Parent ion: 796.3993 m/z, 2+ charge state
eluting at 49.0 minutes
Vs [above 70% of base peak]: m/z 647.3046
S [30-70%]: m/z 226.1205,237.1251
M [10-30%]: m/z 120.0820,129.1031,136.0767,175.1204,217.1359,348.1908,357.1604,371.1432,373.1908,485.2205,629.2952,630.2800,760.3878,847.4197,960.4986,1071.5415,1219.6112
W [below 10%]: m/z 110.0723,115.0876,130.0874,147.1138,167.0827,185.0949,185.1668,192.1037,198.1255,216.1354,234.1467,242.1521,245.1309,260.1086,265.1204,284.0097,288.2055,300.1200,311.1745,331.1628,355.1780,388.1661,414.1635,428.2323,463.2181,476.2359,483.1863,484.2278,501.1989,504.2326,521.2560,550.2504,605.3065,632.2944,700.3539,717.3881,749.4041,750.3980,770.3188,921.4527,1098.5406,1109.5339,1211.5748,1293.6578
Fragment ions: y1 147.1138; y2 234.1467; y3 348.1908; y4 463.2181; y5 550.2504; y6 647.3046; y7 760.3878; y8 847.4197; y9 960.4986; y11 1219.6112; b2 245.1309; b3 373.1908; b4 504.2326; b5 632.2944; y1-H2O 129.1031; y1-NH3 130.0874; y2-H2O 216.1354; y3-NH3 331.1628; y6-H2O 629.2952; y6-NH3 630.2800; y10-NH3 1071.5415; b3-H2O 355.1780; a2 217.1359; a4 476.2359; int(PS-H2O) 167.0827; int(PS) 185.0949; int(PQ-CO) 198.1255; int(PQ) 226.1205; int(QL) 242.1521; int(QM) 260.1086; int(PSD) 300.1200; int(PQM) 357.1604; int(QMQ) 388.1661; int(PSDN) 414.1635; int(PQMQ) 485.2205; int(PSDNS) 501.1989; Imm-F 120.0820
Candidates: {"FPQMQLSLPSDNSK": "99%"}
Modifications: none
Elemental formula: C69H110N18O23S
Calculated monoisotopic mass: 1590.7712 Da
Precursor mass error: +8.1 ppm
Share of listed intensity explained: 73%
Backbone bonds with an ion: 12 of 13
Order not shown by the fragments: F1-P2

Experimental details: Sample from Homo sapiens. How were the ions fragmented? By HCD.